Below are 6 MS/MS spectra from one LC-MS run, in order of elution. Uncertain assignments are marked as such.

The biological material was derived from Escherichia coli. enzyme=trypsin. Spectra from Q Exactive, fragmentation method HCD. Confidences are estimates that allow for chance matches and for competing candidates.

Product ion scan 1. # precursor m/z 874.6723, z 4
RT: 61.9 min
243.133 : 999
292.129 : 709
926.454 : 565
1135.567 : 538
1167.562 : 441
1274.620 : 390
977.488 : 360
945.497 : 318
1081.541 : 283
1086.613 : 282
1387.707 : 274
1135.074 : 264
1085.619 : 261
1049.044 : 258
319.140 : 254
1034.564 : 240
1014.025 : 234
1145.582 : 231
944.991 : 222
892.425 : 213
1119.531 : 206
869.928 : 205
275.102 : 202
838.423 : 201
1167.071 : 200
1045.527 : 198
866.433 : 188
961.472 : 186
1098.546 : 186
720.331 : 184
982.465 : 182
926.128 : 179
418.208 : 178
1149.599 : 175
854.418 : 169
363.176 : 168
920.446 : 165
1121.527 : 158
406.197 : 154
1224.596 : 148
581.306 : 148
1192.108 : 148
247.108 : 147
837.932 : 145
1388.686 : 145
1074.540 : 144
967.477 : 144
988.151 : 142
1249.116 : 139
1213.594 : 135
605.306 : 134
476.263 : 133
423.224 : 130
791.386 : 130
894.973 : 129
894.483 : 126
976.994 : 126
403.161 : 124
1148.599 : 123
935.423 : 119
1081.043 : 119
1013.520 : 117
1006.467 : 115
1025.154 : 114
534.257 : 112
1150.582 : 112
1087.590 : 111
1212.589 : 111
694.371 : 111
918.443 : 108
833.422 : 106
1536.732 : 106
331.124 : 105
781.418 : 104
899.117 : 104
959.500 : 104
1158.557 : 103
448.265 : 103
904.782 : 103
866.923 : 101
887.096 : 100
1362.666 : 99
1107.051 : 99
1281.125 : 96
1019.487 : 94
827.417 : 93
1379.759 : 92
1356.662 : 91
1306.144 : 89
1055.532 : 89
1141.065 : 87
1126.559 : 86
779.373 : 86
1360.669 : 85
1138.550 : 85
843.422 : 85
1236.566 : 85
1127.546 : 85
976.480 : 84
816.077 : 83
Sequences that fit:
  LEYQWTNN[Deamidated]IGDAHTIGTRPDNGM[Oxidation]LSLGVSYR, probability 65%
  LEYQWTNNIGDAHTIGTRPDN[Deamidated]GM[Oxidation]LSLGVSYR, probability 15%
Neutral mass: 3494.660 Da
Interpreted peaks (best match): 581.306 = y5+; 781.418 = y7+; 1098.546 = y10+; 1212.589 = y11+; 869.928 = y16++; 976.994 = y18++; 1045.527 = y19++; 1081.043 = y20++; 1138.550 = y21++; 1167.071 = y22++; 816.077 = y23+++; 1281.125 = y24++; 854.418 = y24+++; 892.425 = y25+++; 1388.686 = y26++; 926.128 = y26+++; 988.151 = y27+++; 243.133 = b2+; 406.197 = b3+; 534.257 = b4+; 720.331 = b5+; 935.423 = b7+; 1034.564 = y10-CH4SO+; 1081.541 = y10-NH3+; 1148.599 = y11-CH4SO+; 837.932 = y16-CH4SO++; 944.991 = y18-CH4SO++; 1013.520 = y19-CH4SO++; 1049.044 = y20-CH4SO++; 1135.074 = y22-CH4SO++; 1158.557 = y22-NH3++; 1249.116 = y24-CH4SO++; 1356.662 = y26-CH4SO++; 1536.732 = y28-H2O++; 331.124 = int(TNN[Deamidated]); 945.497 = y18-CH4SO++ 13C; 1014.025 = y19-CH4SO++ 13C; 1135.567 = y22-CH4SO++ 13C; 1149.599 = y11-CH4SO+ 13C; 1213.594 = y11+ 13C

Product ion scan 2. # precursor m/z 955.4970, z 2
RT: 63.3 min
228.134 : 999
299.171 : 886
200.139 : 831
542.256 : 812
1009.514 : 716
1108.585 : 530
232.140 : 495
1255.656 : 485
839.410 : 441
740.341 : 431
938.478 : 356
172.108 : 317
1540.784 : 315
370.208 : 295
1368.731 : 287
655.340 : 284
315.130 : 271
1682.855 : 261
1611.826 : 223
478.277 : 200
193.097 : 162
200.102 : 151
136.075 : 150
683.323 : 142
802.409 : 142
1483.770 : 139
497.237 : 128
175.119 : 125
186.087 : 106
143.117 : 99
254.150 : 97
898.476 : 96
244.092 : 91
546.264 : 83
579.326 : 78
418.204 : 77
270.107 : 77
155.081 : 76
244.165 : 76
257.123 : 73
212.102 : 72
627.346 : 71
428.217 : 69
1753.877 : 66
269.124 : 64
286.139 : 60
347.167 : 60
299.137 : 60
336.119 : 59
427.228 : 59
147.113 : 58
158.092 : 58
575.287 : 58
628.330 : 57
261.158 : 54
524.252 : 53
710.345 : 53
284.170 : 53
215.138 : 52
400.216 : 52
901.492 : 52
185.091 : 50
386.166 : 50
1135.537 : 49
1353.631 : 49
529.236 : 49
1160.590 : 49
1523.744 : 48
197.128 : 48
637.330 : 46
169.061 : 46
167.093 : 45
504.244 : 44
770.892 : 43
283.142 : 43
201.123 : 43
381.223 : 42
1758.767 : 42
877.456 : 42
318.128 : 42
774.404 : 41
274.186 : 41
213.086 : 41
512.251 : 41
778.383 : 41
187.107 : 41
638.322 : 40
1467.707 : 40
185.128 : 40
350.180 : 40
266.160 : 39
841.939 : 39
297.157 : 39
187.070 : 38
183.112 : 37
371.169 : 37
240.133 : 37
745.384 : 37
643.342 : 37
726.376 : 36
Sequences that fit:
  [Carbamidomethyl]-VAAAGDLFVAVVGHQADGR, probability 85%
Elemental formula: C83H132N26O26; Monoisotopic mass: 1908.9806 Da; Precursor mass error: -0.6 ppm; Matched intensity: 76%; Neutral mass: 1908.979 Da
Interpreted peaks: 175.119 = y1+; 232.140 = y2+; 347.167 = y3+; 418.204 = y4+; 546.264 = y5+; 683.323 = y6+; 740.341 = y7+; 839.410 = y8+; 938.478 = y9+; 1009.514 = y10+; 1108.585 = y11+; 1255.656 = y12+; 628.330 = y12++; 1368.731 = y13+; 1483.770 = y14+; 1540.784 = y15+; 770.892 = y15++; 1611.826 = y16+; 1682.855 = y17+; 841.939 = y17++; 1753.877 = y18+; 877.456 = y18++; 228.134 = b2+; 299.171 = b3+; 370.208 = b4+; 427.228 = b5+; 542.256 = b6+; 655.340 = b7+; 802.409 = b8+; 158.092 = y1-NH3+; 529.236 = y5-NH3+; 1523.744 = y15-NH3+; 524.252 = b6-H2O+; 637.330 = b7-H2O+; 200.139 = a2+; 627.346 = a7+; 172.108 = int(QA-CO); 187.070 = int(AD); 200.102 = int(QA); 244.092 = int(AGD); 261.158 = int(LF); 286.139 = int(GDL); 315.130 = int(QAD)

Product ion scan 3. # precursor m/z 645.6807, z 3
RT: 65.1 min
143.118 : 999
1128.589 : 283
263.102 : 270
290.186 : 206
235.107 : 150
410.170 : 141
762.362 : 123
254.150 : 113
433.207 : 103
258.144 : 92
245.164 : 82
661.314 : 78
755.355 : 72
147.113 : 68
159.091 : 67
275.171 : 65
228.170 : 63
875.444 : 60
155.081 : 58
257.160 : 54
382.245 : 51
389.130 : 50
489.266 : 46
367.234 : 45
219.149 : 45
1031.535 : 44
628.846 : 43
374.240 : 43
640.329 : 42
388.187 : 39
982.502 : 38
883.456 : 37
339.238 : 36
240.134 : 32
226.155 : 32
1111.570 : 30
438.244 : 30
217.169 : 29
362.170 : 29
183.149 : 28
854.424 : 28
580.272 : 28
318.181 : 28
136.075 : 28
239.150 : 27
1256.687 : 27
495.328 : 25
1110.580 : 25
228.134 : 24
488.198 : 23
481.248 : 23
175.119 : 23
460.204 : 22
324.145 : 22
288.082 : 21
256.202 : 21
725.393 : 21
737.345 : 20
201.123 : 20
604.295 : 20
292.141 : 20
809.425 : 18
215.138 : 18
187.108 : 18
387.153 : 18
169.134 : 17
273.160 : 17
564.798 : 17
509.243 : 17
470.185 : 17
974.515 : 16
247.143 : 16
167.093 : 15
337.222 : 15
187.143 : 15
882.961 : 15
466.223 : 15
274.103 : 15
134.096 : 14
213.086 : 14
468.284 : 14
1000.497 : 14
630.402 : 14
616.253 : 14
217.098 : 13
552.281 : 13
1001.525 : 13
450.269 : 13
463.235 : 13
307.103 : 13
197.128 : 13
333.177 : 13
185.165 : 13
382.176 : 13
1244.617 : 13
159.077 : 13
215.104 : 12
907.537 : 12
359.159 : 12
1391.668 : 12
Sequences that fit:
  [Carbamidomethyl]-IFDFVKPGVITGDDVQK, probability 90%
Elemental formula: C89H139N21O27; Monoisotopic mass: 1934.0149 Da; Precursor mass error: +2.8 ppm; Matched intensity: 76%; Neutral mass: 1934.020 Da
Interpreted peaks: 147.113 = y1+; 275.171 = y2+; 374.240 = y3+; 489.266 = y4+; 604.295 = y5+; 661.314 = y6+; 762.362 = y7+; 875.444 = y8+; 974.515 = y9+; 1031.535 = y10+; 1128.589 = y11+; 564.798 = y11++; 1256.687 = y12+; 628.846 = y12++; 809.425 = y15++; 882.961 = y16++; 318.181 = b2+; 433.207 = b3+; 580.272 = b4+; 257.160 = y2-H2O+; 258.144 = y2-NH3+; 1110.580 = y11-H2O+; 1111.570 = y11-NH3+; 143.118 = a1+; 290.186 = a2+; 552.281 = a4+; 155.081 = int(PG); 159.077 = int(TG); 187.108 = int(DV-CO); 187.143 = int(IT-CO); 197.128 = int(IT-H2O); 215.104 = int(DV); 215.138 = int(IT); 219.149 = int(FV-CO); 226.155 = int(KP); 228.134 = int(VQ); 228.170 = int(VK); 235.107 = int(FD-CO); 247.143 = int(FV); 254.150 = int(PGV); 263.102 = int(FD); 274.103 = int(TGD); 288.082 = int(GDD); 362.170 = int(DFV); 367.234 = int(PGVI); 382.245 = int(VKPG); 387.153 = int(GDDV); 389.130 = int(TGDD); 410.170 = int(FDF); 468.284 = int(PGVIT); 509.243 = int(FDFV)

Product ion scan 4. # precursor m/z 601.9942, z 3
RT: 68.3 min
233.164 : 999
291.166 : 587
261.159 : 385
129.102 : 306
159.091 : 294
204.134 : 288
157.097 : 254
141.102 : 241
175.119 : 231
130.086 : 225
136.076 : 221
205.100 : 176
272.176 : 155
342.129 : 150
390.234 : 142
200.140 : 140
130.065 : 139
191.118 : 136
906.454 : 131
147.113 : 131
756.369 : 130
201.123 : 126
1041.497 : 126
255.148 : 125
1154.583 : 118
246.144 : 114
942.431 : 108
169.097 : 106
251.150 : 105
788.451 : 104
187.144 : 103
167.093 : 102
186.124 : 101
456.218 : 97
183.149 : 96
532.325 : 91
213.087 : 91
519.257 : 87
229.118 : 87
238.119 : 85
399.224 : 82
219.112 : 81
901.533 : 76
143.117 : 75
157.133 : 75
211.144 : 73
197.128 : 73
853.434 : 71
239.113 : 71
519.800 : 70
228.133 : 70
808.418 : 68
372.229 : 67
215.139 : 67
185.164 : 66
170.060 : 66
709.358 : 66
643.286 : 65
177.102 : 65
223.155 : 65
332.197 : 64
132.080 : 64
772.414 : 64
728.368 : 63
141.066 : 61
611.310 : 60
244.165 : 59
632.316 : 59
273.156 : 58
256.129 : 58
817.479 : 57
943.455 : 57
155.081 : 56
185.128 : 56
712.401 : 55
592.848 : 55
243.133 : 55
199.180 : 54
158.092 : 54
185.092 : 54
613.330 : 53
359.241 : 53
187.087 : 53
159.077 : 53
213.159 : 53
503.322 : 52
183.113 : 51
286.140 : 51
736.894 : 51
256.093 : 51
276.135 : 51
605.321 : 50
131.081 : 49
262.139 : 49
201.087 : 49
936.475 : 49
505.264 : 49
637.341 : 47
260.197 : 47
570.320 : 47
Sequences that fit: not identified
Neutral mass: 1802.961 Da

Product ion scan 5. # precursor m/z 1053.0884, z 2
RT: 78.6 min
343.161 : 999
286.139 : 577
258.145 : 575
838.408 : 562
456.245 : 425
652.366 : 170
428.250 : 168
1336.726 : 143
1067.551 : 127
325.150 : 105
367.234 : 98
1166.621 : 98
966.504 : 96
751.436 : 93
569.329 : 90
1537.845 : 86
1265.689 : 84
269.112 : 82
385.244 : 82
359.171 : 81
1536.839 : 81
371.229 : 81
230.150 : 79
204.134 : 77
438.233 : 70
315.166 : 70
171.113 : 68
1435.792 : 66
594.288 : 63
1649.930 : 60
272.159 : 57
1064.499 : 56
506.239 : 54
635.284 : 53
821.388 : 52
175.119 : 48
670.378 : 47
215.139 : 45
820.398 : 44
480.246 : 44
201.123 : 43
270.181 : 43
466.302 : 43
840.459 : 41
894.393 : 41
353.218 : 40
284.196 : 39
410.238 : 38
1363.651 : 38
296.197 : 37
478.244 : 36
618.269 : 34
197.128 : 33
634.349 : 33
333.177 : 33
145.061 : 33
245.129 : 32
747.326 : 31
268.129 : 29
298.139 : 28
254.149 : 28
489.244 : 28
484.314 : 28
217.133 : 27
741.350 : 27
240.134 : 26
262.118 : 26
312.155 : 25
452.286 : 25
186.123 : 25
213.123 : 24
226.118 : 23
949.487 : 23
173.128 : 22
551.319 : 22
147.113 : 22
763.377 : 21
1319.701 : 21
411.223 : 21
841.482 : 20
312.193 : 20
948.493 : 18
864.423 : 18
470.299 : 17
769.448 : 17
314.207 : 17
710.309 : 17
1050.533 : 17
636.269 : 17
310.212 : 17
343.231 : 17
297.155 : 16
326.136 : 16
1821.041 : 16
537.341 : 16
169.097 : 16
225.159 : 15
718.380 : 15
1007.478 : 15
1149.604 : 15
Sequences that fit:
  [Carbamidomethyl]-DLGILTVAVVTKPFNFEGK, probability 70%
Neutral mass: 2104.162 Da
Interpreted peaks: 147.113 = y1+; 204.134 = y2+; 333.177 = y3+; 480.246 = y4+; 594.288 = y5+; 741.350 = y6+; 838.408 = y7+; 966.504 = y8+; 1067.551 = y9+; 1166.621 = y10+; 1265.689 = y11+; 1336.726 = y12+; 1435.792 = y13+; 1536.839 = y14+; 1649.930 = y15+; 286.139 = b2+; 343.161 = b3+; 456.245 = b4+; 569.329 = b5+; 670.378 = b6+; 769.448 = b7+; 186.123 = y2-H2O+; 820.398 = y7-H2O+; 821.388 = y7-NH3+; 948.493 = y8-H2O+; 1050.533 = y9-NH3+; 1319.701 = y12-NH3+; 268.129 = b2-H2O+; 325.150 = b3-H2O+; 438.233 = b4-H2O+; 551.319 = b5-H2O+; 652.366 = b6-H2O+; 751.436 = b7-H2O+; 145.061 = a1+; 258.145 = a2+; 315.166 = a3+; 428.250 = a4+; 171.113 = int(LG); 173.128 = int(TV-CO); 197.128 = int(LT-H2O); 201.123 = int(TV); 215.139 = int(LT); 217.133 = int(PF-CO); 230.150 = int(TK); 245.129 = int(PF); 254.149 = int(TVA-H2O); 262.118 = int(FN); 270.181 = int(VAV); 272.159 = int(TVA); 284.196 = int(LGI); 296.197 = int(LTV-H2O); 314.207 = int(LTV); 359.171 = int(PFN); 371.229 = int(TVAV); 385.244 = int(GILT); 506.239 = int(PFNF); 635.284 = int(PFNFE); 1537.845 = y14+ 13C

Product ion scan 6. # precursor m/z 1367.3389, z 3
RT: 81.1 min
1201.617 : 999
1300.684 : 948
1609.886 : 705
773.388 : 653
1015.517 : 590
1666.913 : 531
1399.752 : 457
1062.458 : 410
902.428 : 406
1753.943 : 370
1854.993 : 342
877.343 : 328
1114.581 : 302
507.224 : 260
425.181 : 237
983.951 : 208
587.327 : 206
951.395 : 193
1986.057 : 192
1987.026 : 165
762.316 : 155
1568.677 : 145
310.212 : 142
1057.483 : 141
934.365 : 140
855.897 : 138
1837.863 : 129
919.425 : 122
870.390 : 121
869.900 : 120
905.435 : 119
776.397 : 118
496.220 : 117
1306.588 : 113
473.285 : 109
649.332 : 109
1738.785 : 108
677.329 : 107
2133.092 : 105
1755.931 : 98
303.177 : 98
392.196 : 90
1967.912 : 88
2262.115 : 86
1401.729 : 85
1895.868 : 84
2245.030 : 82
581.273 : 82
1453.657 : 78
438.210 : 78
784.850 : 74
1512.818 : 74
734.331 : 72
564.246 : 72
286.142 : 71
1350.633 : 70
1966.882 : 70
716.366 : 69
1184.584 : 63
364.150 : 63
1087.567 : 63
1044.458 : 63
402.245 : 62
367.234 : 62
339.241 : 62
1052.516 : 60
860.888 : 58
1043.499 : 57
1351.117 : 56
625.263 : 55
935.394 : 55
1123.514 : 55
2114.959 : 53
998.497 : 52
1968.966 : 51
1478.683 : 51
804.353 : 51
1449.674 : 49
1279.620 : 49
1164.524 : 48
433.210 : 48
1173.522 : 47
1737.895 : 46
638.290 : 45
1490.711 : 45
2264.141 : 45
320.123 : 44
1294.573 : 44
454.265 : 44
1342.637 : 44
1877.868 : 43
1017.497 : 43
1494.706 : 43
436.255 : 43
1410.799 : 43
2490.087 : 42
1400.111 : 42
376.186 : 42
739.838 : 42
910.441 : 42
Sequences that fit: no peptide assigned
Neutral mass: 4098.995 Da